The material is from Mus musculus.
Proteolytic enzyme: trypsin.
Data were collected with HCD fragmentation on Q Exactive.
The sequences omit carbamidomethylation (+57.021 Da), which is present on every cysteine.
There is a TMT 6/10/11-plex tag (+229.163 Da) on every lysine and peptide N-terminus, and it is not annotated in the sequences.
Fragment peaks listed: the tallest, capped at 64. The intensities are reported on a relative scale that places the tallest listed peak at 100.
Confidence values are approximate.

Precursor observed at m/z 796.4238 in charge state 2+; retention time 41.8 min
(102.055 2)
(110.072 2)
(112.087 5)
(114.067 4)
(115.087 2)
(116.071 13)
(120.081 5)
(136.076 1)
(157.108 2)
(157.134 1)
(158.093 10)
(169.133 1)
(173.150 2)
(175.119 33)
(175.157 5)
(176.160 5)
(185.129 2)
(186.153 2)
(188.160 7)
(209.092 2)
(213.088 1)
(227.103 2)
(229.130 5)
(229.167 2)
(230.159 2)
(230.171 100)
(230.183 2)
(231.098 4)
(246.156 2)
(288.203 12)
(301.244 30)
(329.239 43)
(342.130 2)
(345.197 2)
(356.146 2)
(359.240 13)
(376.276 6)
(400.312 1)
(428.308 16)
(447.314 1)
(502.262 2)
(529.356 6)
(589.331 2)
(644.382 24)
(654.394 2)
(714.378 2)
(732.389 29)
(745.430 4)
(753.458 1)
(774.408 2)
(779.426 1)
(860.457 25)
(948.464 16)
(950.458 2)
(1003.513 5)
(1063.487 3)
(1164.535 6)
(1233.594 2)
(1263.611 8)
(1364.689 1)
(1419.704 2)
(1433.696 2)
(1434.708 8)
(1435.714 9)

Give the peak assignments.
175.119 y(1) +R, 246.156 y(2) +A, 359.240 y(3) +L, 589.331 y(5) +TE, 732.389 y(6) +E(me), 948.464 y(8) +TD, 1063.487 y(9) +D, 1164.535 y(10) +T, 1263.611 y(11) +V, 329.239 b(1) +V, 428.308 b(2) +V, 529.356 b(3) +T, 644.382 b(4) +D, 745.430 b(5) +T, 860.457 b(6) +D, 1003.513 b(7) +E(me), 157.108 y(1)-H2O, 158.093 y(1)-NH3, 229.130 y(2)-NH3, 714.378 y(6)-H2O, 301.244 a(1), 400.312 a(2), 157.134 internal LA-CO, 185.129 internal LA, 213.088 internal TE-H2O, 231.098 internal TE, 102.055 E immonium, 112.087 R-NH3 immonium, 230.171 whole tag

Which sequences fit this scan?
- VVTDTDE(me)TELAR [90%]